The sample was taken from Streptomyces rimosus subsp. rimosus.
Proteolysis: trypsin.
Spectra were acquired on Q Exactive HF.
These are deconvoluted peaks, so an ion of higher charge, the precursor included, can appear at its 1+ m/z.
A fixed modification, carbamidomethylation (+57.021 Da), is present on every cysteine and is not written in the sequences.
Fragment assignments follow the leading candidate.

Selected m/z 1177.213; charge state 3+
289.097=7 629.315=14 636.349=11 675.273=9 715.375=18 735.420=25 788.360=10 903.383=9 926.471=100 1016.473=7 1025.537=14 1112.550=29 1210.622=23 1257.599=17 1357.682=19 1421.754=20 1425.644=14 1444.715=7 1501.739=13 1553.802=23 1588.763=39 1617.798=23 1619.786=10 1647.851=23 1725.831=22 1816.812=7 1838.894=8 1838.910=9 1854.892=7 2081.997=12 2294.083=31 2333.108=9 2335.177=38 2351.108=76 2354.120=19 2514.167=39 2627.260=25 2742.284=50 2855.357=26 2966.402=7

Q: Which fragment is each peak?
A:
y(7): 715.375
y(9): 926.471
y(10): 1025.537
y(13): 1210.622
y(14): 1357.682
y(15): 1444.715
y(16): 1501.739
y(17): 1588.763
y(18): 1725.831
y(19): 1838.910
y(21): 2081.997
y(23): 2294.083
y(24): 2351.108
y(25): 2514.167
y(25)++: 1257.599
y(26): 2627.260
y(27): 2742.284
y(28): 2855.357
b(6): 675.273
b(7): 788.360
b(8): 903.383
b(9): 1016.473
y(24)-H2O: 2333.108
y(29)-NH3: 2966.402
int CQ: 289.097

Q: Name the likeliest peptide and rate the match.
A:
#1 GLTDCQIDLYGPDQDIHSGSFGGAVPNPATEAAR: 98%

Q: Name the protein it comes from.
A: Succinyl-diaminopimelate desuccinylase (dapE2, A0ABY3YYW8), residues 205 to 238.